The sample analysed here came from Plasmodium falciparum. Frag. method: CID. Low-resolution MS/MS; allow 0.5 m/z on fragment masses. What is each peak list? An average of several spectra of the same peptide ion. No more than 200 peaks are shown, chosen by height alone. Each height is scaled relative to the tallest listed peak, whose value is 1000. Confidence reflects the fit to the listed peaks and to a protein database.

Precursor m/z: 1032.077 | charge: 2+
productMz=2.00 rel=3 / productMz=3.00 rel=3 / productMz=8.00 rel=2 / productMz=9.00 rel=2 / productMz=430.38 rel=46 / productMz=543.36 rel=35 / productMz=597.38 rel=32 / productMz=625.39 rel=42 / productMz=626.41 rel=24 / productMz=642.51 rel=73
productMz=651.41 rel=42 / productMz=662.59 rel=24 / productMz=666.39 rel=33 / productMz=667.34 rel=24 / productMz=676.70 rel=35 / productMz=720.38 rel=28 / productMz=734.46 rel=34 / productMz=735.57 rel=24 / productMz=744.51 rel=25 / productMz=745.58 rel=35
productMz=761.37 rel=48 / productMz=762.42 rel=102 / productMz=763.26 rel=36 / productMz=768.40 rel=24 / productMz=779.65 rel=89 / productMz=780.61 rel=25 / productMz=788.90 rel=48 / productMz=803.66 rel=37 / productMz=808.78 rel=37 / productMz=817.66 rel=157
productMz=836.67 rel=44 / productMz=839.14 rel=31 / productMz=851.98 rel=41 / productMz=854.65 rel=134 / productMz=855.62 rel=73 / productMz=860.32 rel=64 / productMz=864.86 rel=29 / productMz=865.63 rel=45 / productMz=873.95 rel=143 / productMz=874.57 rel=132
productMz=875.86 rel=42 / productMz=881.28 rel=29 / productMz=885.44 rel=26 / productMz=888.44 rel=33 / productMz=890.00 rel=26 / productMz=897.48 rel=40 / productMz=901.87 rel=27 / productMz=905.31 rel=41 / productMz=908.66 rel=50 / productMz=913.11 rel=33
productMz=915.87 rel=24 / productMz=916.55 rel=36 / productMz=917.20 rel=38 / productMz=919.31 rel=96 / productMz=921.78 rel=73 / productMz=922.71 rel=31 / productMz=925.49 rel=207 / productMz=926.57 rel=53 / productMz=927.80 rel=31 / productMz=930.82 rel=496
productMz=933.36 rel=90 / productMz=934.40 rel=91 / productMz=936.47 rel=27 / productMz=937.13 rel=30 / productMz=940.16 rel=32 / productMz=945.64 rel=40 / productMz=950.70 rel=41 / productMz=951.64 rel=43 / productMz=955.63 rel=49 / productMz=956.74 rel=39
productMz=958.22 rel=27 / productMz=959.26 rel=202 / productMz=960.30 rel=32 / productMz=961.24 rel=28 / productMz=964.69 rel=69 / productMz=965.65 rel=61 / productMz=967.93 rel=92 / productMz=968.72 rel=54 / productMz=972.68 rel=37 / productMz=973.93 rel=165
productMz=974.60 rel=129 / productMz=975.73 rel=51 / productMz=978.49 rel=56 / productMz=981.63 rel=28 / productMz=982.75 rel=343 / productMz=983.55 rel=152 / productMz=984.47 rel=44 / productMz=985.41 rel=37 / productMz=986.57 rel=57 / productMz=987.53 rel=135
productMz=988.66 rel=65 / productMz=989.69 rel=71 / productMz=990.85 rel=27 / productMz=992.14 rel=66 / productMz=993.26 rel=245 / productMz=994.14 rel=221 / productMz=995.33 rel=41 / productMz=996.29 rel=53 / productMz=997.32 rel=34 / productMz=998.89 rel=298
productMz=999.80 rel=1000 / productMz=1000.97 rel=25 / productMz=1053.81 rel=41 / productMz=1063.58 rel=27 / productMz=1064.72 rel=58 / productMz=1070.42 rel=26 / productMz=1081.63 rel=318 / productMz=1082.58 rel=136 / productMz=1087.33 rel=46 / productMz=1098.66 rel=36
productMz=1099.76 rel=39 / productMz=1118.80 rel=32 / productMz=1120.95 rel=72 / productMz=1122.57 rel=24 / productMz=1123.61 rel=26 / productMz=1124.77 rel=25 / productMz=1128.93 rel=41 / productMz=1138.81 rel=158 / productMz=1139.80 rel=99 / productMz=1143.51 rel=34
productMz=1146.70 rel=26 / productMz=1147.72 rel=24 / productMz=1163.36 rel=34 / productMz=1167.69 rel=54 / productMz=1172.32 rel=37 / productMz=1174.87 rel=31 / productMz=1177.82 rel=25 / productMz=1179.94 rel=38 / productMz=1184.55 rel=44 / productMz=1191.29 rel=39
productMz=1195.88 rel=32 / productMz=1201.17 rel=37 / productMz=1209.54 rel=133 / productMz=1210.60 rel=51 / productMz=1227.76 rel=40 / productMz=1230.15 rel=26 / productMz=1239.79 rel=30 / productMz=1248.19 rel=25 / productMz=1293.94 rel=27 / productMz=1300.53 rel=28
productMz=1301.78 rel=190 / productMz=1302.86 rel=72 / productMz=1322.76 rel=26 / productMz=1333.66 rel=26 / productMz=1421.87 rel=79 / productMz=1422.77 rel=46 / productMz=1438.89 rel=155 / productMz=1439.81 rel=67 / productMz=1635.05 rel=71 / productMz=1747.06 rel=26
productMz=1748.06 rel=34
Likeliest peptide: LLC(cam)THHYGVKPDVILLGK
Conf.: high
Could also be: -
Modified residues: carbamidomethylation on C3; Theoretical neutral mass: 2062.1398 Da; Explained intensity: 37%; Order taken from the database: C3-H5, G8-V9, P11-D12
Peak assignments: 430.38 (y4), 543.36 (y5), 597.38 (a5), 642.51 (y6), 734.46 (a6), 744.51 (b6-H2O), 762.42 (b6), 763.26 (b6 13C), 779.65 (y14-H2O++), 817.66 (b14++), 836.67 (y8-H2O), 854.65 (y8), 855.62 (y8 13C), 873.95 (b15++), 897.48 (a7), 919.31 (y16++), 925.49 (b7), 926.57 (b7 13C), 930.82 (b16++), 959.26 (b17++), 982.75 (y9), 983.55 (y9 13C), 1063.58 (b9-H2O), 1081.63 (y10 or b9), 1138.81 (y11), 1139.80 (y11 13C), 1209.54 (b10), 1210.60 (b10 13C), 1301.78 (y12), 1302.86 (y12 13C), 1438.89 (y13), 1439.81 (y13 13C), 1747.06 (b15), 1748.06 (b15 13C)